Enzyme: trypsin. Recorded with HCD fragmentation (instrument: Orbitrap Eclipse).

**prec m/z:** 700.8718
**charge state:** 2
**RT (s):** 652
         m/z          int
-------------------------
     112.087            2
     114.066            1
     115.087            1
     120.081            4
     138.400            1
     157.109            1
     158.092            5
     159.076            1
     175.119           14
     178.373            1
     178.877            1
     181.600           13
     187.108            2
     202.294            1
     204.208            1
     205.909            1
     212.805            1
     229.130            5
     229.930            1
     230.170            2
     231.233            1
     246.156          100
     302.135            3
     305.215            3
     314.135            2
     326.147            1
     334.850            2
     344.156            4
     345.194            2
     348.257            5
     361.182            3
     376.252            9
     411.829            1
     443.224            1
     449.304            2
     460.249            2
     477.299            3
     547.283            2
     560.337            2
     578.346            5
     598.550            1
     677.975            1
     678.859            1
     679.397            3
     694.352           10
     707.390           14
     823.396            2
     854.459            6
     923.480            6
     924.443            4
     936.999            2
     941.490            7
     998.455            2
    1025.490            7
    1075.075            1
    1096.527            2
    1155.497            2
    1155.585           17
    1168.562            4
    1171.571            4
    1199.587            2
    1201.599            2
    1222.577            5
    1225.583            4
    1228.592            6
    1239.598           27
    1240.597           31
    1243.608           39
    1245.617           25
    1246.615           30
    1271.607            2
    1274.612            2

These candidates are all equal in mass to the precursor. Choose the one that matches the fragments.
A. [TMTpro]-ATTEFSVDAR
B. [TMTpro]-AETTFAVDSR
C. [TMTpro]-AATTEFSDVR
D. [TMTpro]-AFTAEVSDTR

Candidate A, [TMTpro]-ATTEFSVDAR. Looking at matched b and y ions, we get 16 for A, 7 for B, 3 for C and 3 for D.

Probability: 0.99
Assigned peaks:
  112.09 imm R-NH3
  120.08 imm F
  157.11 y1-H2O
  158.09 y1-NH3
  175.12 y1
  187.11 int. SV
  229.13 y2-NH3
  246.16 y2
  302.14 int. SVD
  305.22 tag ion
  344.16 y3-NH3
  348.26 a1
  361.18 y3
  376.25 b1
  443.22 y4-NH3
  449.30 a2
  460.25 y4
  477.30 b2
  547.28 y5
  560.34 b3-H2O
  578.35 b3
  679.40 a4
  694.35 y6
  707.39 b4
  823.40 y7
  854.46 b5
  923.48 b6-H2O
  924.44 y8
  941.49 b6
  1025.49 y9
  1155.59 b8